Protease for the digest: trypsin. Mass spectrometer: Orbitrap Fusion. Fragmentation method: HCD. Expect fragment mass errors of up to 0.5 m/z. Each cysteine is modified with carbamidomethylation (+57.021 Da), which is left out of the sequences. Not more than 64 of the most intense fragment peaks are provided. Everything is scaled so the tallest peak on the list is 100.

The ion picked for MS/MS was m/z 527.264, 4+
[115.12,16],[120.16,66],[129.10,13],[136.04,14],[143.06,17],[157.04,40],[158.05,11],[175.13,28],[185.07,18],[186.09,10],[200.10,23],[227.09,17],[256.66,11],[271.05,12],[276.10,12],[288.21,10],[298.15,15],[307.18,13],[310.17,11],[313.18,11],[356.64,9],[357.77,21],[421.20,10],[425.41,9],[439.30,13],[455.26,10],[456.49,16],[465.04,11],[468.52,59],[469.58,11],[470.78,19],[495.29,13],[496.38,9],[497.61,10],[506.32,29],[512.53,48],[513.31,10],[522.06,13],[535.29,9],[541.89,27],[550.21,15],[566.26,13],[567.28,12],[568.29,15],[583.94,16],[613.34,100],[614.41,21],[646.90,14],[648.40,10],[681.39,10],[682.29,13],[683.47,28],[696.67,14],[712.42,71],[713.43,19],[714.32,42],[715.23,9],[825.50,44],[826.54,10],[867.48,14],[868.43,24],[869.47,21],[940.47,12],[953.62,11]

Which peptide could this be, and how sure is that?
FQEHGDPEAAAQLVTSHLR
Match probability: 99%

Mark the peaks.
613.34 -> y5, 712.42 -> y6, 120.16 -> imm F, 512.53 -> y9++ or y4, 825.50 -> y7, 714.32 -> b6, 157.04 -> y1-H2O, 506.32 -> b9++, 175.13 -> y1, 541.89 -> b10++, 357.77 -> b6++, 614.41 -> y5 isotope, 470.78 -> b8++, 713.43 -> y6 isotope, 583.94 -> y11++, 568.29 -> b11-H2O++ or y16+++, 307.18 -> y5++, 495.29 -> y4-NH3, 940.47 -> b8, 276.10 -> b2, 953.62 -> y8, 256.66 -> y4++, 648.40 -> y12++, 826.54 -> y7 isotope, 288.21 -> y2, 715.23 -> b6 isotope, 425.41 -> y3